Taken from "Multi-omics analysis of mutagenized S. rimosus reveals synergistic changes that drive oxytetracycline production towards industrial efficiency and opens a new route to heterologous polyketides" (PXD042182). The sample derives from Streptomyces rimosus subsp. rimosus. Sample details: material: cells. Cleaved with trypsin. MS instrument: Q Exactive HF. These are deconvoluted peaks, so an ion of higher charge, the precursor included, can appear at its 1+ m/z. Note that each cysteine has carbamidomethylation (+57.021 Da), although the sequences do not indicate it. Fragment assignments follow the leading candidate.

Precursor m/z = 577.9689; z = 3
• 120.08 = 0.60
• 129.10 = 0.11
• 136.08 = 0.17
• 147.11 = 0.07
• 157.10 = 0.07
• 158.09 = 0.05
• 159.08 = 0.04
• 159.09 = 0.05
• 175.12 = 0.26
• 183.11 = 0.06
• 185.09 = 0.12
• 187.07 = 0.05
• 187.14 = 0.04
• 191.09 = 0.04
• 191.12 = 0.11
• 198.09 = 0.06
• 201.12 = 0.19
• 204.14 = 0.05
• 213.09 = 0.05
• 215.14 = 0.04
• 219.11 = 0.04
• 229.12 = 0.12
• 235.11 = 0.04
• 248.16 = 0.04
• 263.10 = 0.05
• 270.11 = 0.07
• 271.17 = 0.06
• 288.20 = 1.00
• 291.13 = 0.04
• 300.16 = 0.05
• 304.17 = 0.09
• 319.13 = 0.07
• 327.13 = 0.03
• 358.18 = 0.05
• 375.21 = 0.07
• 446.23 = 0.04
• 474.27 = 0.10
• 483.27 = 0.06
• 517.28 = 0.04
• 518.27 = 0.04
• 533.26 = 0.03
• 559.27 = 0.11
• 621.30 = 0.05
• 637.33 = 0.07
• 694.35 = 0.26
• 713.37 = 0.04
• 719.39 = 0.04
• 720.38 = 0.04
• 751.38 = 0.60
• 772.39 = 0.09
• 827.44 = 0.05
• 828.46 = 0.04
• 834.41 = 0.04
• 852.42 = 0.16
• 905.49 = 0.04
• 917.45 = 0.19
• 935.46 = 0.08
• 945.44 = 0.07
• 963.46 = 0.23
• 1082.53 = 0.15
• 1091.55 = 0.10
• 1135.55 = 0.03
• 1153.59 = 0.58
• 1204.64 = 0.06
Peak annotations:
| m/z | ion |
|---|---|
| 147.11 | y1+ +K |
| 204.14 | y2+ +G |
| 1091.55 | y11+ |
| 1204.64 | y12+ +L |
| 229.12 | b2+ +EV |
| 129.10 | y1-H2O+ |
| 201.12 | a2+ |
| 136.08 | Imm-Y |
Rank 1: EVLGELGTSHAYVTAGK
Confidence in the match: 90%
Modified residues: none | Chemical formula: C76H122N20O26 | Calculated mass: 1730.8839 Da | Intensity explained: 12% | Bonds covered: 5 of 16 | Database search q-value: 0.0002 | From protein: Tricorn protease homolog (SRIMR7_24265, A0ABY3Z4S8) | Precursor neutral mass: 1730.885 Da | Residues whose order the peaks leave open: E1-V2, L3-E5, G7-A15